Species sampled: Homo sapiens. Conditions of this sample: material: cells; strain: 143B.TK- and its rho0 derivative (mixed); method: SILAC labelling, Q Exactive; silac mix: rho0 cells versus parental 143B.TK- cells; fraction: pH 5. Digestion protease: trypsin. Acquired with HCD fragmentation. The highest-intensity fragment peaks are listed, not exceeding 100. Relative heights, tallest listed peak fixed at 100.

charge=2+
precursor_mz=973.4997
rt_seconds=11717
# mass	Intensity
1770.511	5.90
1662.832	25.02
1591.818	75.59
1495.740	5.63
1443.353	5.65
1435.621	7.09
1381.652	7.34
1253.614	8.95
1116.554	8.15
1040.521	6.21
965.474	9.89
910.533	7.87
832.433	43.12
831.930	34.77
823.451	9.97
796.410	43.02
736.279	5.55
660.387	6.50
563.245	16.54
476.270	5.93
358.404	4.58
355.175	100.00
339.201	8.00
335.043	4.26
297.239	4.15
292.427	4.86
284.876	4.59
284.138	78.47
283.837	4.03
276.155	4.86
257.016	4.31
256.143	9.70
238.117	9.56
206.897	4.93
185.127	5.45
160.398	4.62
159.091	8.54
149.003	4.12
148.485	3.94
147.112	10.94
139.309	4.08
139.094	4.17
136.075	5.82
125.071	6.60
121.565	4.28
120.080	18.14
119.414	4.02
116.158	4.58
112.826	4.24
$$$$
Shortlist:
  PWAPLQDSEVYLASLEK (99%)
PTMs: none
Chemical formula: C90H136N20O28
Precursor mass error: +0.8 ppm
Matched intensity: 68%
Bond coverage: 8 of 16
Order taken from the database: P1-W2, P4-Q6, D7-V10, L12-A13, S14-L15
Interpreted peaks: y1 at 147.112; y2 at 276.155; y4 at 476.270; y6 at 660.387; y7 at 823.451; y11 at 1253.614; y14 at 1591.818; y14 2+ at 796.410; y15 2+ at 831.930; b2 at 284.138; b3 at 355.175; a2 at 256.143; internal LA at 185.127; internal PLQ at 339.201; Imm-Y at 136.075; Imm-W at 159.091; y15 2+ M+1 at 832.433